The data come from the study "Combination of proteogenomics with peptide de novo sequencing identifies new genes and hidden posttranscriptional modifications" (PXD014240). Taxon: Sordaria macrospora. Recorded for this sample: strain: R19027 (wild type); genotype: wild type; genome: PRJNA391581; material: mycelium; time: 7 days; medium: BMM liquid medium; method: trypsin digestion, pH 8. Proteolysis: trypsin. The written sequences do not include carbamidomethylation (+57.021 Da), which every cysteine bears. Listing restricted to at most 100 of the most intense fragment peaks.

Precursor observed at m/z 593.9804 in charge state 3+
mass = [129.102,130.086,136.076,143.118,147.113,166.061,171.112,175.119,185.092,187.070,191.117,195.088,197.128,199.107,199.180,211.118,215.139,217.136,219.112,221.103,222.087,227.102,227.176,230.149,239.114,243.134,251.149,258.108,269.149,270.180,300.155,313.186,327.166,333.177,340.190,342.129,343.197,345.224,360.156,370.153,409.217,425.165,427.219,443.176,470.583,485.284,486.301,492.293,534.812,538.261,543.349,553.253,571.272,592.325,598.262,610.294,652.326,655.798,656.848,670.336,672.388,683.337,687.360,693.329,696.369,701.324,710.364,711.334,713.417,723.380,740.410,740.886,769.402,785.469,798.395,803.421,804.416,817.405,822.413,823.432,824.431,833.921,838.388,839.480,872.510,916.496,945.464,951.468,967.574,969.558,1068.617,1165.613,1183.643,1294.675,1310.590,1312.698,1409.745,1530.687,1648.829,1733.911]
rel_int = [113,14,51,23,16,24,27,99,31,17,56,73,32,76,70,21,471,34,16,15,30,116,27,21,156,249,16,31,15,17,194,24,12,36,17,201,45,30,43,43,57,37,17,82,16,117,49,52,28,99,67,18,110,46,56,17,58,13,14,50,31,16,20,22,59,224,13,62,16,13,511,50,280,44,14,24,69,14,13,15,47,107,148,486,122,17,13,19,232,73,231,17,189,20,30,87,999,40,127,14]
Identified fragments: 175.12 = y_1, 345.22 = y_3, 492.29 = y_4, 740.41 = y_6, 839.48 = y_7, 967.57 = y_8, 1068.62 = y_9, 534.81 = y_9++, 1183.64 = y_10, 592.33 = y_10++, 1312.70 = y_11, 656.85 = y_11++, 1409.75 = y_12, 740.89 = y_13++, 769.40 = y_14++, 833.92 = y_15++, 243.13 = b_2, 300.16 = b_3, 803.42 = b_15++, 723.38 = y_6-NH3, 1294.68 = y_11-H2O, 696.37 = y_12-H2O++, 1648.83 = y_15-H2O, 215.14 = a_2, 143.12 = int(AV-CO), 171.11 = int(AV), 187.07 = int(EG), 191.12 = int(FA-CO), 199.11 = int(PE-CO), 219.11 = int(FA), 227.10 = int(PE), 230.15 = int(TK), 258.11 = int(EGA), 342.13 = int(PED), 443.18 = int(PEDT), 571.27 = int(PEDTK), 670.34 = int(PEDTKV)
Putative peptide: LEGAPEDTKVFTFAVR
Reliability: almost certain
Modified residues: none
Monoisotopic mass: 1778.9203 Da
Bonds covered: 13 of 15
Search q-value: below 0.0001
Source protein: Clathrin heavy chain (SMACR_05963, A0A8S8ZQY1)
Location: 211-226
Residues the ladder does not order: F11-T12, A14-V15
Likely co-fragmented peptide: THMLDLIHTTEELHYEAYR, charge 4, m/z 593.79; its peaks: 239.11 = b_2, 370.15 = b_3, 409.22 = y_3, 538.26 = y_4, 598.26 = b_5, 701.32 = y_5, 824.43 = b_7, 838.39 = y_6, 951.47 = y_7